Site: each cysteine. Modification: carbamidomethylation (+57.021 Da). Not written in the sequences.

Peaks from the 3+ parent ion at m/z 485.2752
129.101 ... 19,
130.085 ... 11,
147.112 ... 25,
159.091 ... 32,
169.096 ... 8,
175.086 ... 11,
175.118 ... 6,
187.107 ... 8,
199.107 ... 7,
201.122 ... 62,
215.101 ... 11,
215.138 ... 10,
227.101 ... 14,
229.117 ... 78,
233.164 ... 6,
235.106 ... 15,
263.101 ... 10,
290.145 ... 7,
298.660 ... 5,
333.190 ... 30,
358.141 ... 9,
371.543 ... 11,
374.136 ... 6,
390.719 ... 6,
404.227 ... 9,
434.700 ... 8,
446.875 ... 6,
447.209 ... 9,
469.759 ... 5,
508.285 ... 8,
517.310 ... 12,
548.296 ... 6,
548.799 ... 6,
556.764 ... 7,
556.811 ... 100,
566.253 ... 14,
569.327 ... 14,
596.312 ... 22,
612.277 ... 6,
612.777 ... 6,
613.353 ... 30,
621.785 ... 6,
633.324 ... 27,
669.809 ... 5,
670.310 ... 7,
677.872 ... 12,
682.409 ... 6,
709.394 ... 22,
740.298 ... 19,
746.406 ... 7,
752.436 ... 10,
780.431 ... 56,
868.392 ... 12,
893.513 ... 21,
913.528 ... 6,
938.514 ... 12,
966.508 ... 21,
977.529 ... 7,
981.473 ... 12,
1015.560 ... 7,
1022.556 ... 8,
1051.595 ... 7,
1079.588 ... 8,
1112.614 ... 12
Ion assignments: 129.101 [y1-H2O]; 130.085 [y1-NH3]; 147.112 [y1]; 159.091 [immonium W]; 201.122 [a2]; 229.117 [b2]; 333.190 [y2]; 371.543 [y10+++]; 404.227 [y3]; 508.285 [y9++]; 517.310 [y4]; 548.296 [y10-NH3++]; 548.799 [y10-NH3++ iso1]; 556.811 [y10++]; 596.312 [internal PGGRLD]; 613.353 [y11++]; 677.872 [y12++]; 709.394 [b7]; 1015.560 [y9]; 1112.614 [y10]
Match: VELPGGRLDIAWK - 0.99
Mods: none
Chemical formula: C67H108N18O18
Monoisotopic mass: 1452.8089 Da
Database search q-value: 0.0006
Stretches of unproven order: G5-R7, L8-D9

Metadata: Protease used: trypsin. Instrument: Orbitrap Fusion Lumos; fragmentation: HCD.